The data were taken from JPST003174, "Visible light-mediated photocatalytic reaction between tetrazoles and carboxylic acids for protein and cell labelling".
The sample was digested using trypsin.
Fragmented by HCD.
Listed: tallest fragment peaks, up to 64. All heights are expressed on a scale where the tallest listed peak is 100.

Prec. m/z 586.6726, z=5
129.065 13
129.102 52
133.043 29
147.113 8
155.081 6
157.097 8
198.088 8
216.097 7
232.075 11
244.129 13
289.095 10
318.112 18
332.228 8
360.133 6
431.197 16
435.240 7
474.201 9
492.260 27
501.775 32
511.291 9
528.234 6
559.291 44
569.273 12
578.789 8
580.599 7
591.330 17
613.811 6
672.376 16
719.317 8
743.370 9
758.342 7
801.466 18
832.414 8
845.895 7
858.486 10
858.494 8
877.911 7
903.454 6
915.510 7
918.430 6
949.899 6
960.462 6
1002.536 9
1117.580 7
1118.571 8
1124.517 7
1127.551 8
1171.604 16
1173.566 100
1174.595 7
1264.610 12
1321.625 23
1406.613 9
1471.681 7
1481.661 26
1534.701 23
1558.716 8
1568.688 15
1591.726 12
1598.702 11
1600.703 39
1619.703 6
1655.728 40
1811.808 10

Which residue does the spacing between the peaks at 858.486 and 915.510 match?
The spacing of 57.024 matches glycine (G), whose residue mass is 57.021.

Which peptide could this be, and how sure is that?
IKDAMIC(cam)AGASGVSSC(cam)M(ox)GDSGGPLVC(cam)K(cam)K
Match confidence: probable, 90%

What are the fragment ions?
y(1)-H2O 129.102
b(5) 559.291
y(15) 1655.728
y(9)++ 501.775
imm. C(cam) 133.043
y(3) 492.260
y(13) 1481.661
y(12) 1321.625
DAM internal 318.112
y(6) 801.466
y(4) 591.330
DAMI internal 431.197
b(6) 672.376
y(14) 1568.688
SGV internal 244.129
y(15)-CH4SO 1591.726
y(17) 1811.808
C(cam)AG internal 289.095
y(7) 858.486
y(9) 1002.536
b(7) 832.414
y(2) 332.228
y(11)-H2O++ 578.789
GAS-H2O internal 198.088
y(1) 147.113
y(10) 1117.580
y(11) 1174.595
y(8) 915.510
GAS internal 216.097
C(cam)AGA internal 360.133
b(8) 903.454
b(9) 960.462

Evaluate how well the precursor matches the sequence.
Theoretical m/z = 586.6727, thus error = -0.2 ppm.

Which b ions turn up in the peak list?
b5, b6, b7, b8 and b9.

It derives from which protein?
Chymotrypsinogen A (P00766, Bos taurus), residues 176 to 203; the same sequence is also encoded elsewhere (other genes: 1).

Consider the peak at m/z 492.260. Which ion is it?
mz=492.260; ion=y(3); description=the last 3 residues (CKK), charge 1+